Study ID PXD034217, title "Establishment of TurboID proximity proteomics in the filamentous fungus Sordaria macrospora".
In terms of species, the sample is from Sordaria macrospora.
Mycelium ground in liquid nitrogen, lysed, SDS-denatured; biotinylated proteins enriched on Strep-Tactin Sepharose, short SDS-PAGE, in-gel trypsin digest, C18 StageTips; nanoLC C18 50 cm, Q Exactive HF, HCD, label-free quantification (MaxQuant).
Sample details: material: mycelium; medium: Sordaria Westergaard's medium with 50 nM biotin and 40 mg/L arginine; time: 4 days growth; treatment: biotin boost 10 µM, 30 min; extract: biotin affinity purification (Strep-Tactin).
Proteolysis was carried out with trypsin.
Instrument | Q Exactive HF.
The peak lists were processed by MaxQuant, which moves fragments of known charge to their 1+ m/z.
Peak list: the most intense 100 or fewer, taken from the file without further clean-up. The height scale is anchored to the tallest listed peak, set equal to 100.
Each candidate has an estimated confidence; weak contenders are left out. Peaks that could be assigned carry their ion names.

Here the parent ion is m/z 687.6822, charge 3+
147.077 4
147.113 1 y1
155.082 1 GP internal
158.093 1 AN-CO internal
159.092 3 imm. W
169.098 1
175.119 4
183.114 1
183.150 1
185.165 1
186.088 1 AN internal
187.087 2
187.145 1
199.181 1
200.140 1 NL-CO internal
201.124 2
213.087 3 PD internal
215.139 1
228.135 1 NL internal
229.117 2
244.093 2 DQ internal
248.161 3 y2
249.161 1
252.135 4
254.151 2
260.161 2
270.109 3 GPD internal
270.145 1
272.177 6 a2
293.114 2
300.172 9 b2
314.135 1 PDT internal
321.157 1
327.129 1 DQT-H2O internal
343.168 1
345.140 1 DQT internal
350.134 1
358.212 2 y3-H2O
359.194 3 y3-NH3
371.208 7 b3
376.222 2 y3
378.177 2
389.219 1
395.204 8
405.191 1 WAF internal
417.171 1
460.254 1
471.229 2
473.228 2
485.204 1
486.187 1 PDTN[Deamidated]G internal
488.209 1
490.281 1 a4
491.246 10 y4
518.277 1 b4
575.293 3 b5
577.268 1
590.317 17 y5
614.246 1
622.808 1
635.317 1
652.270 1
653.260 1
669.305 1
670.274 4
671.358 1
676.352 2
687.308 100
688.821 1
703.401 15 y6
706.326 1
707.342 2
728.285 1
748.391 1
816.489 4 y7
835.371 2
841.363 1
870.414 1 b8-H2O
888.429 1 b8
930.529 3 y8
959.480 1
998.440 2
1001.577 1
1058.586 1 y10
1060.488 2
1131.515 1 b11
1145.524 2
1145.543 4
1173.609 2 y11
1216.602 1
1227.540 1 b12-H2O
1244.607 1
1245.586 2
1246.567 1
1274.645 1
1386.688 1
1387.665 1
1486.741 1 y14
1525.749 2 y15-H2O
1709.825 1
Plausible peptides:
- IWAFGPDTN[Deamidated]GANLLVDQTK, 99%
Calculated monoisotopic mass: 2060.0215 Da; Bond coverage: 14 of 18; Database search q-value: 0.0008; Protein: Elongation factor 2 (SMACR_00852, A0A8S9A7J5); Species: Sordaria macrospora; Precursor neutral mass: 2060.025 Da